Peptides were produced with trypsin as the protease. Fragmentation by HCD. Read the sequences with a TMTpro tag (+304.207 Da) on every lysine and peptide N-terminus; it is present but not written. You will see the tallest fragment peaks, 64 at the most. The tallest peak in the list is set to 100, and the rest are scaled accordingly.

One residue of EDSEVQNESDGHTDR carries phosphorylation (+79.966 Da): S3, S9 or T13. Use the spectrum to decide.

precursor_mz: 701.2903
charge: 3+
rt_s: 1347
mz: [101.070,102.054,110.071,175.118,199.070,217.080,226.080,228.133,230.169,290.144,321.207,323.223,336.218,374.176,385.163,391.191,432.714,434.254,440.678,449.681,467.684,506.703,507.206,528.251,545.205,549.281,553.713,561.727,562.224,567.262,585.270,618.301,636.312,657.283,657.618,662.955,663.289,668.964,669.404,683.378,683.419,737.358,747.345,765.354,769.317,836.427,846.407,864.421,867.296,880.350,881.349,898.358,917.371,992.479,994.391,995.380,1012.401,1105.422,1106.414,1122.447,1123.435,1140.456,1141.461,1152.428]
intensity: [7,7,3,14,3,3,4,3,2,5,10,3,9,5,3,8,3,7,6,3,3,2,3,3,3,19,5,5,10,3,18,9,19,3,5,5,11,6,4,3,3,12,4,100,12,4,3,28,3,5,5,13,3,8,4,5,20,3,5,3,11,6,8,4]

S9 is the modified position, so the peptide reads EDSEVQNES[Phospho]DGHTDR. Judged by y_3 at 391.191, y_4 at 528.251 and y_5 at 585.270, the fit is to S9 and not to T13. Compatible with b_3 at 636.312, b_4 at 765.354 and b_5 at 864.421: S9. Not compatible: S3.

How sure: 0.99
What each peak is:
imm(Q)	101.070
imm(E)	102.054
imm(H)	110.071
y_1	175.118
int. SE-H2O	199.070
int. SE	217.080
int. VQ	228.133
y_2	290.144
y_7-H3PO4(2+)	385.163
y_3	391.191
b_1	434.254
y_8-H3PO4(2+)	449.681
y_9-H3PO4(2+)	506.703
y_4	528.251
b_2	549.281
y_5-H2O	567.262
y_5	585.270
b_3-H2O	618.301
b_3	636.312
a_4	737.358
b_4-H2O	747.345
b_4	765.354
y_7-H3PO4	769.317
a_5	836.427
b_5-H2O	846.407
b_5	864.421
y_7	867.296
y_8-H3PO4	898.358
b_6	992.479
y_9-H3PO4	1012.401
y_10-H3PO4	1140.456
y_10-H3PO4+i	1141.461